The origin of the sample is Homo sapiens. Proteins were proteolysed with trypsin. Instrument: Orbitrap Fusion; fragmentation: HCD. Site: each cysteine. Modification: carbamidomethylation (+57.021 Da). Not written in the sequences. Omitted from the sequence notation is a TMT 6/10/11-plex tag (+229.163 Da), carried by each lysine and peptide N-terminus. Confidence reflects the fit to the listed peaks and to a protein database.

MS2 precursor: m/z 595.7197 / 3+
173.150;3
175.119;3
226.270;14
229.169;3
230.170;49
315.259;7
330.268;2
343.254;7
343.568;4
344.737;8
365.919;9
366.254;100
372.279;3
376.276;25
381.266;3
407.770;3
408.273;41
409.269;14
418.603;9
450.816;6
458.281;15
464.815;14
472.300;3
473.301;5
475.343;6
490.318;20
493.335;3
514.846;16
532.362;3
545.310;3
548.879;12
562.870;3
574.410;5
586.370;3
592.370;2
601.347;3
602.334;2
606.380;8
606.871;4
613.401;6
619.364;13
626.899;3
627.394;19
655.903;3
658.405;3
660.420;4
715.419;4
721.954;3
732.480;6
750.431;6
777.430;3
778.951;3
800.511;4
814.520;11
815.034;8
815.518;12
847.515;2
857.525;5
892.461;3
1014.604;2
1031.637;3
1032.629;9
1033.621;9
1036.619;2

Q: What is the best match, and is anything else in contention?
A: LKDIGPEVVK
Confidence: very strong
Other possibilities: none in contention

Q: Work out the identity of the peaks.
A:
- 230.170: cleaved tag
- 408.273: b3++
- 376.276: y1
- 464.815: b4++
- 606.380: b7++
- 343.254: b1
- 315.259: a1
- 475.343: y2
- 857.525: y6
- 574.410: y3
- 800.511: y5
- 655.903: b8++
- 721.954: y9++

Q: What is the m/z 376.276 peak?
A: You are looking at y1 at m/z 376.276, which corresponds to the last residue (K), charge 1+.

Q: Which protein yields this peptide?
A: Peroxisomal multifunctional enzyme type 2 (HSD17B4, P51659), residues 635 to 644.

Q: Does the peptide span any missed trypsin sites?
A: The sequence shows 1: after K2.

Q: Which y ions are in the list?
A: y1, y2, y3, y5, y6 and y9.